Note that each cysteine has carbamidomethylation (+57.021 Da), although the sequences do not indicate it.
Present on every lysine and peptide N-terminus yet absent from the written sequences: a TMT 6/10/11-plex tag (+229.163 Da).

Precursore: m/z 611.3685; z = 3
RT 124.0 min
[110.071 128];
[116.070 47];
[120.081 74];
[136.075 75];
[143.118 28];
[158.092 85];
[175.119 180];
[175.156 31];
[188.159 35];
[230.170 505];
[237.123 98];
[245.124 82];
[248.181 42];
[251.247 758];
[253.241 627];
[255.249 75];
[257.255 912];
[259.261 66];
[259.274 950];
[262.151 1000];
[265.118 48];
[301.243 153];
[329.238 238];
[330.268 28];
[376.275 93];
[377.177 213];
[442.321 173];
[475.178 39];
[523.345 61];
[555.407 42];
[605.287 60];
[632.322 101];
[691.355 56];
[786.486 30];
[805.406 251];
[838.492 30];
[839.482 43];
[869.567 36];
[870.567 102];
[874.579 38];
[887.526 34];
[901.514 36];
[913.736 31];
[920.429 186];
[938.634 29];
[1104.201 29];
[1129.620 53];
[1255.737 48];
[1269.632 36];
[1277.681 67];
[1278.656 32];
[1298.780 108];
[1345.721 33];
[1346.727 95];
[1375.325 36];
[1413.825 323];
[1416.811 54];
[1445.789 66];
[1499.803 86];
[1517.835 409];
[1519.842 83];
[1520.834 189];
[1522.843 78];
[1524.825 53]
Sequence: VILKDTVLDDSR, probability 99%
Chemical formula: C75[13C]8H144N18[15N]2O25
Calculated mass: 1831.0821 Da
Mass error: +0.9 ppm
Matched intensity: 33%
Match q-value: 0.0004
Residues whose order the peaks leave open: T6-V7, L8-D9
Ion assignments:
[110.071 128] ?;
[116.070 47] ?;
[120.081 74] ?;
[136.075 75] ?;
[143.118 28] ?;
[158.092 85] y1-NH3;
[175.119 180] y1;
[175.156 31] ?;
[188.159 35] ?;
[230.170 505] cleaved tag;
[237.123 98] ?;
[245.124 82] y2-NH3;
[248.181 42] ?;
[251.247 758] ?;
[253.241 627] ?;
[255.249 75] ?;
[257.255 912] ?;
[259.261 66] ?;
[259.274 950] ?;
[262.151 1000] y2;
[265.118 48] ?;
[301.243 153] a1;
[329.238 238] b1;
[330.268 28] ?;
[376.275 93] ?;
[377.177 213] y3;
[442.321 173] b2;
[475.178 39] y4-NH3;
[523.345 61] ?;
[555.407 42] b3;
[605.287 60] y5;
[632.322 101] ?;
[691.355 56] ?;
[786.486 30] ?;
[805.406 251] y7;
[838.492 30] ?;
[839.482 43] ?;
[869.567 36] ?;
[870.567 102] ?;
[874.579 38] ?;
[887.526 34] ?;
[901.514 36] ?;
[913.736 31] ?;
[920.429 186] y8;
[938.634 29] ?;
[1104.201 29] ?;
[1129.620 53] ?;
[1255.737 48] ?;
[1269.632 36] ?;
[1277.681 67] y9;
[1278.656 32] ?;
[1298.780 108] ?;
[1345.721 33] ?;
[1346.727 95] ?;
[1375.325 36] ?;
[1413.825 323] ?;
[1416.811 54] ?;
[1445.789 66] ?;
[1499.803 86] ?;
[1517.835 409] ?;
[1519.842 83] ?;
[1520.834 189] ?;
[1522.843 78] ?;
[1524.825 53] ?

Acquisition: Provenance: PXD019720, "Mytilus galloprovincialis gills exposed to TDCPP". Sample species: Mytilus galloprovincialis. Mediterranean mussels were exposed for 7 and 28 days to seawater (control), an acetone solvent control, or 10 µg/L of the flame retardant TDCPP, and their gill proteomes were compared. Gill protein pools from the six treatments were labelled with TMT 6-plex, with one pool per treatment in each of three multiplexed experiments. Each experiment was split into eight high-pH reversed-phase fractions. Conditions of this sample: run type: fraction series; material: gills; mixed conditions: control, solvent control (acetone) and TDCPP 10 µg/L at 7 and 28 days; extract: high pH reversed-phase peptide fraction; fraction: fraction 5. Protease used: trypsin. Source instrument: LTQ Orbitrap Elite.